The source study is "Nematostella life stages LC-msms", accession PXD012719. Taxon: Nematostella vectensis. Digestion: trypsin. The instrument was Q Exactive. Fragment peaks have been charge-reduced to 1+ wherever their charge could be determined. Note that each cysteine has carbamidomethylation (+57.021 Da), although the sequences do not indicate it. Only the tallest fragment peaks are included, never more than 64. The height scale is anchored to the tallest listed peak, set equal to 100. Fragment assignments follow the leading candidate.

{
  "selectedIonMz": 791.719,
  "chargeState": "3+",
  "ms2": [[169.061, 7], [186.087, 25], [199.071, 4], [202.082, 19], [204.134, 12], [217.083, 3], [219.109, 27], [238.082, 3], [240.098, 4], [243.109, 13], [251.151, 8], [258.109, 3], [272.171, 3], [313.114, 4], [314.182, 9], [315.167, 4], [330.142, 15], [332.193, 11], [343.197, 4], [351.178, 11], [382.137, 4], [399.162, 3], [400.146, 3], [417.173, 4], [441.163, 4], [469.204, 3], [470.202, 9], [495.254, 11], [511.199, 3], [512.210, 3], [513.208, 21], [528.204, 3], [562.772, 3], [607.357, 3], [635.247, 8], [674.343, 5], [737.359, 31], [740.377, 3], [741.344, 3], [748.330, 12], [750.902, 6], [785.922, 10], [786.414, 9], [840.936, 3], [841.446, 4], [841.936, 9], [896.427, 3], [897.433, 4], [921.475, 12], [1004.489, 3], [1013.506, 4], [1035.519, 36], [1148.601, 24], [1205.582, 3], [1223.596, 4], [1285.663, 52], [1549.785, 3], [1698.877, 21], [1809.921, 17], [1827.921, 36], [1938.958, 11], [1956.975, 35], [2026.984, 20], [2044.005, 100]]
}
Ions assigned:
y18: 2044.005
y11: 1285.663
y9: 1035.519
y16: 1827.921
y17: 1956.975
y6: 737.359
int GQ: 186.087
y10: 1148.601
y15: 1698.877
y18-17: 2026.984
b3: 202.082
y16-18: 1809.921
b4: 330.142
int NQ: 243.109
y8: 921.475
y2: 204.134
y4: 495.254
y3: 332.193
y17-18: 1938.958
y14(2+): 785.922
y3-18: 314.182
int IH: 251.151
y15-17(2+): 841.446
y3-17: 315.167
int SE-18: 199.071
y18-18(2+): 1013.506
b5: 417.173
int EQ-18: 240.098
b4-17: 313.114
int SE: 217.083
b5-18: 399.162
y15-18(2+): 840.936
b6-18: 528.204
b5-17: 400.146
int EQ: 258.109
Sequence: SGGQSEEQATIHLNAINQYQGK (secure)
Modified residues: none | Theoretical neutral mass: 2372.1357 Da | Backbone bonds with an ion: 14 of 21 | Protein: Fructose-bisphosphate aldolase (NEMVEDRAFT_v1g244812, A7SF13) | Cleavage: one end was not made by the enzyme | Stretches of unproven order: S1-G3, A9-I11, A15-I16, N17-Q18, G21-K22